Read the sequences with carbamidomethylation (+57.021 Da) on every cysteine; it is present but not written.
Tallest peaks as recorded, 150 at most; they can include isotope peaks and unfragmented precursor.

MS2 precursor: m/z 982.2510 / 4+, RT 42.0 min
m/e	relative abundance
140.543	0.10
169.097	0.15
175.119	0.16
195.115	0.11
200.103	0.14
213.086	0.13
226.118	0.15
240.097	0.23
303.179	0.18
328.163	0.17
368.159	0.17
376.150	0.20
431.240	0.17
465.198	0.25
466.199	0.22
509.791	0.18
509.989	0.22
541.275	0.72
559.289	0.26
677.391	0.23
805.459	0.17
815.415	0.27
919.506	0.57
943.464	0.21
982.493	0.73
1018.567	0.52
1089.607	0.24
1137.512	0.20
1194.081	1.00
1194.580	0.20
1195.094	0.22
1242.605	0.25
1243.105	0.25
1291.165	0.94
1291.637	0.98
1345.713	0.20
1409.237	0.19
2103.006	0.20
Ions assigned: y(1) +R 175.12 | y(2) +Q 303.18 | y(3) +Q 431.24 | y(4) +Q 559.29 | y(6) +QQ 815.42 | y(7) +Q 943.46 | y(19) 2+ 1194.08 | y(20) 2+ +P 1242.61 | b(2) +PA 169.10 | b(5) +FPQ 541.28 | b(9) 919.51 | b(10) +V 1018.57 | b(11) +A 1089.61 | b(13) +QQ 1345.71 | internal AQ 200.10 | internal PQ 226.12 | internal AQQ 328.16 | y(19) 2+ isotope 1194.58 | y(20) 2+ isotope 1243.11
Proposed sequence: PAFPQPPALVAQQPPPPPQQQQQQQQQQQQQQQR
Match probability: 0.90
Calculated mass: 3924.9732 Da; Share of listed intensity explained: 51%; Backbone bonds with an ion: 14 of 33; Protein: CUGBP Elav-like family member 3 (CELF3, Q5SZQ8); Observed mass: 3924.975 Da; Stretches of unproven order: P1-A2, F3-Q5, P6-L9, P16-Q27

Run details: The sample derives from Homo sapiens. Note that fragmentation was by HCD.